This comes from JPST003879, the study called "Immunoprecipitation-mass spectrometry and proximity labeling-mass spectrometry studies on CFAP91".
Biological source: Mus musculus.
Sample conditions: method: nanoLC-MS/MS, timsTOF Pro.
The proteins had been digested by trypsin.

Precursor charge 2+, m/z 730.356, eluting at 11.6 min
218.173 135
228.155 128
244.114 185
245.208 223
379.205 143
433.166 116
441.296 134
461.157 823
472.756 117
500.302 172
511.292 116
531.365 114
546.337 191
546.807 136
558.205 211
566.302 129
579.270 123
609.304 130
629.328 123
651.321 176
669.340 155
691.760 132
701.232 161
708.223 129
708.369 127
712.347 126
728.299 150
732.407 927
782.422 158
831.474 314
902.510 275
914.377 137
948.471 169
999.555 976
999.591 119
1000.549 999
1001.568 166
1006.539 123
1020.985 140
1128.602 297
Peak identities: 732.407: y6, 831.474: y7 +V, 902.510: y8 +A, 999.555: y9 +P, 1128.602: y10 +E, 558.205: b4, 728.299: b6 +AV, 914.377: b7 +W
Top candidate: (+57.02)-C(+57.02)NEPAVWSQLAK - moderate